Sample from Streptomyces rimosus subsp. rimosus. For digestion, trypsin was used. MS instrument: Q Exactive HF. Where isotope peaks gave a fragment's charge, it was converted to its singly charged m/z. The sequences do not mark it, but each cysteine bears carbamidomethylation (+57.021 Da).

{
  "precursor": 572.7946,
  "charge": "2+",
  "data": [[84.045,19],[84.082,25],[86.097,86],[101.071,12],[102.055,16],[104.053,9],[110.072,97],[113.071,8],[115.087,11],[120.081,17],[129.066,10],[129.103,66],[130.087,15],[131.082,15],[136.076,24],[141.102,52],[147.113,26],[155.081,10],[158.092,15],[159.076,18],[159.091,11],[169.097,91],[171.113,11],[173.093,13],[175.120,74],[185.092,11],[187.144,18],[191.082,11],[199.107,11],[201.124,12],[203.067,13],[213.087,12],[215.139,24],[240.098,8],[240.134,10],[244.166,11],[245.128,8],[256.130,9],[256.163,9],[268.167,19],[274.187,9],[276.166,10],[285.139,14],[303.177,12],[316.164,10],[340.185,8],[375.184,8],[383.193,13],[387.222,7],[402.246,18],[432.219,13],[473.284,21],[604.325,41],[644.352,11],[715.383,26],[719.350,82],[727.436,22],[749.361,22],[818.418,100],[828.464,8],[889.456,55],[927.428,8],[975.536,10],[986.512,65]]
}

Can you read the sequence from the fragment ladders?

Taking the precursor at m/z 572.7946 with its charge of 2+, we get a neutral mass of 1143.575 Da.

Starting from water plus a proton (19.018), the y series reads from the C-terminus:
y1 175.120: +156.102 = R
y2 274.187: +99.067 = V
y 402.246: +128.059 = perhaps Q, or A + G (order unknown)
y 473.284: +71.038 = A
y 604.325: +131.041 = M
y 719.350: +115.025 = D
y 818.418: +99.068 = V
y 889.456: +71.038 = A
y 986.512: +97.056 = P
Last y -> MH+ (whole peptide): 158.07 = perhaps A + S, or G + T (order unknown)

b series, read from the N-terminus, starting from a proton (1.007):
b2 159.076: +158.069 = perhaps A + S, or G + T (order unknown)
b3 256.130: +97.054 = P

That gives {158.069}PAVDMA{128.059}VR; these steps do not settle the rest.

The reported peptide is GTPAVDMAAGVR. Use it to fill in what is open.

GT weighs 158.069, for the gap of 158.069.
AG weighs 128.059, for the gap of 128.059.
Calculated mass 1143.571 Da; observed 1143.575 Da.

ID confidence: near certain, 99%
Fragment ions:
  175.120 y1
  274.187 y2
  402.246 y4
  473.284 y5
  604.325 y6
  719.350 y7
  818.418 y8
  889.456 y9
  986.512 y10
  159.076 b2
  256.130 b3
  158.092 y1-17
  131.082 a2
  268.167 int PAV
  383.193 int PAVD
  104.053 imm M